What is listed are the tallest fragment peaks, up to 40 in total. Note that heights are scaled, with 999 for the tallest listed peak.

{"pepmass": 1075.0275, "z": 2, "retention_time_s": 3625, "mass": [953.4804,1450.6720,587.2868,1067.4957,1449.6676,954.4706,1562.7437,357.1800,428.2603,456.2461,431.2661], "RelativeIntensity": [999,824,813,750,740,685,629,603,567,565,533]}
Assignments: y8+ = 953.4804 | y13+ iso1 = 1450.6720 | b6+ = 587.2868 | y9+ = 1067.4957 | y13+ = 1449.6676 | y14+ = 1562.7437 | b4+ = 357.1800 | b5+ = 456.2461 | y4+ = 431.2661
Best hit: ADIGVMISASHNPFYDNGIK
Confidence in the match: 90%
Modifications: none; Chemical formula: C95H145N25O30S; Theoretical neutral mass: 2148.0310 Da; Error: +4.4 ppm; Share of listed intensity explained: 84%; Bond coverage: 7 of 19; Protein match: Phosphoglucosamine mutase (glmM, Q57BJ0); Taxon: Brucella abortus; Measured neutral mass: 2148.040 Da; Stretches of unproven order: A1-G4, S8-H11, P13-D16, N17-K20

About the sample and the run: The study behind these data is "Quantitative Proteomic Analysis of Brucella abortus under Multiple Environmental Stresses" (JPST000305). Taxon: Brucella abortus. Sample conditions: strain: 104-M; material: cells. Enzyme used for proteolysis: trypsin. Data were collected on Q Exactive.